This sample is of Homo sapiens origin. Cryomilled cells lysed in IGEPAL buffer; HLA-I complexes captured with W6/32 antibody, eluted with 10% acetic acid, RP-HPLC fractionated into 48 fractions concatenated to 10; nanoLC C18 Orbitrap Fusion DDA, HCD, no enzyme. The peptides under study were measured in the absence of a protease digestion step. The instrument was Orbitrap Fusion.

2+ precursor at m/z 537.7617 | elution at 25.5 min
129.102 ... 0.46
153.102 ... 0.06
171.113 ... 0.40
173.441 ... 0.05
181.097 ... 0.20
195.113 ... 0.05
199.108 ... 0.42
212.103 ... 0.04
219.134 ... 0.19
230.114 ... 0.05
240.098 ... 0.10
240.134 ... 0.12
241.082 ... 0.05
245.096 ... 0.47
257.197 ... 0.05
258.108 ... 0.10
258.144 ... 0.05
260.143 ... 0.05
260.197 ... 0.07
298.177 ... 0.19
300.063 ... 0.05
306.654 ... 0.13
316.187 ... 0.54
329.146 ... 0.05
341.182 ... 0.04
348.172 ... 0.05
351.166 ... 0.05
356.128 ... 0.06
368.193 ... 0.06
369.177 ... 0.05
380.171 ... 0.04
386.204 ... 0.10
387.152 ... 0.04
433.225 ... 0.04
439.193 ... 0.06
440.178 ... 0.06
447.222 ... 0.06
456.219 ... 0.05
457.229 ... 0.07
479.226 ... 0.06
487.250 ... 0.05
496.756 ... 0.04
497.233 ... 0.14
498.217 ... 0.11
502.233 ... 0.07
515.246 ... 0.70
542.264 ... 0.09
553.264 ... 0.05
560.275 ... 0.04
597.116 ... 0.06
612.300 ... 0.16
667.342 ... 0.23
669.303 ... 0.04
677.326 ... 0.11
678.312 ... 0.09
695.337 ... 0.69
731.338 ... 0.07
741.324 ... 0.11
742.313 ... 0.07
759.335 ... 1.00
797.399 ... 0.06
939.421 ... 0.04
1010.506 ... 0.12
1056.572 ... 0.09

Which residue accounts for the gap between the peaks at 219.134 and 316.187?
Gap 97.053: proline (P), residue mass 97.053.

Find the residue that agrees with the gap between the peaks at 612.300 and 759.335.
A gap of 147.035 fits methionine (M) with oxidation, residue mass 147.035.

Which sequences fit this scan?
{"KEQEPM[+15.9949]PTV": "99%"}

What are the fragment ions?
219.13,y2
316.19,y3
560.28,y5
258.14,b2
386.20,b3
515.25,b4
612.30,b5
306.65,b5^2
759.34,b6
380.17,b6^2
479.23,b8^2
298.18,y3-18
542.26,y5-18
240.13,b2-18
368.19,b3-18
369.18,b3-17
497.23,b4-18
498.22,b4-17
695.34,b6-64
741.32,b6-18
742.31,b6-17
939.42,b8-18
487.25,a4
731.34,a6
171.11,internal-PT-28
181.10,internal-PT-18
199.11,internal-PT
230.11,internal-EQ-28
240.10,internal-EQ-18
245.10,internal-PM[+15.9949]
258.11,internal-EQ
387.15,internal-EQE

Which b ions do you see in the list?
b2, b3, b4, b5, b6 and b8.

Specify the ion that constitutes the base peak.
m/z: 759.335 | Ion: b6 | Description: the first 6 residues (KEQEPM), charge 1+

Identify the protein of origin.
Jupiter microtubule associated homolog 2 (JPT2, Q9H910), residues 152 to 160.